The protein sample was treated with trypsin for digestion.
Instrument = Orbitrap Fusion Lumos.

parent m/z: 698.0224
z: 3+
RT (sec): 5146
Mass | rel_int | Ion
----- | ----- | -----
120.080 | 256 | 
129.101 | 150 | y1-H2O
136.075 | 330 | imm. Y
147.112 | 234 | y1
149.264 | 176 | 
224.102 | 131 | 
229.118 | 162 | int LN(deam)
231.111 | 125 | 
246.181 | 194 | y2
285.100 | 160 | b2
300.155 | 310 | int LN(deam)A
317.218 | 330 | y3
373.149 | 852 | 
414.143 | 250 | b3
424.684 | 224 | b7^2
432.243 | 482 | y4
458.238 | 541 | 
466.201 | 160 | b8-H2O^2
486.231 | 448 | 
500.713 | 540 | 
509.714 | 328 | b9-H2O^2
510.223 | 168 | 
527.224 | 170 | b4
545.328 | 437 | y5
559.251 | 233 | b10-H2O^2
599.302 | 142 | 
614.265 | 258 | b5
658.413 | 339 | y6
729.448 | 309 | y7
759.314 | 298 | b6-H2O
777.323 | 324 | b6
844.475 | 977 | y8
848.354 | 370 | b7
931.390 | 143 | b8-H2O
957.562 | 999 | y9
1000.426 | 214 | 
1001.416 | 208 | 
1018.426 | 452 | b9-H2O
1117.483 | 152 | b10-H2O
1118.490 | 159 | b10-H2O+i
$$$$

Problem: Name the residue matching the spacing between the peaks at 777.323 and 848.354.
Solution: The gap amounts to 71.031; the matching residue is alanine (A) at residue mass 71.037.

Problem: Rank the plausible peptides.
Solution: M(ox)HELSYATSVLN(deam)AILDAVK (probable) or MH(ox)ELSYATSVLN(deam)AILDAVK (unlikely)

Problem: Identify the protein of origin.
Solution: Hydrogenase maturation factor HypA (hypA, Q6M0H0), residues 1 to 19.

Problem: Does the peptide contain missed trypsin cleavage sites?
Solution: No missed cleavages.

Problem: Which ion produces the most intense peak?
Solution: The identity of the m/z 957.562 peak is y9: the last 9 residues (LNAILDAVK), charge 1+.